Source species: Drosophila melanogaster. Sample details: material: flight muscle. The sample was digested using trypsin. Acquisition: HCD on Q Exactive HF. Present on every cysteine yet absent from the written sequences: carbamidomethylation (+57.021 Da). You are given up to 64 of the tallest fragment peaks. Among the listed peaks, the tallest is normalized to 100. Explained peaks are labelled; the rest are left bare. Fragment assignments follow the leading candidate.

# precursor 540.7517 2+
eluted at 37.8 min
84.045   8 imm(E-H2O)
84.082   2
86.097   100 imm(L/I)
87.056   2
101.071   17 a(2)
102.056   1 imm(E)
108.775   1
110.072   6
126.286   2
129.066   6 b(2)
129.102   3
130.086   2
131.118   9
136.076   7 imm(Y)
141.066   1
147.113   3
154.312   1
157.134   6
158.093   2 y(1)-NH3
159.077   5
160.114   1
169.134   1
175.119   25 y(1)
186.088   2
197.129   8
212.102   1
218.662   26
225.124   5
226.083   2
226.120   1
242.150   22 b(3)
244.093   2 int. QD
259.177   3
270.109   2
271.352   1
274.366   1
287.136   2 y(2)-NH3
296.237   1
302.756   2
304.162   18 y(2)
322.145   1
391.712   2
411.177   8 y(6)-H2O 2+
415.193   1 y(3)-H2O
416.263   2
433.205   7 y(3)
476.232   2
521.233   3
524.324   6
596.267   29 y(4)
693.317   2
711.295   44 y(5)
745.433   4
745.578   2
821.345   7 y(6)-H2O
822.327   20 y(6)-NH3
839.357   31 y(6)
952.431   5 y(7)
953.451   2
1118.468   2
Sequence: GALQDYQ[Deamidated]ER
Match confidence: 99%
PTMs: deamidation on Q7
Calculated mass: 1079.4884 Da
Precursor error: +0.5 ppm
Bonds covered: 7 of 8
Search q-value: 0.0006
Neutral mass: 1079.489 Da
Residues the ladder does not order: G1-A2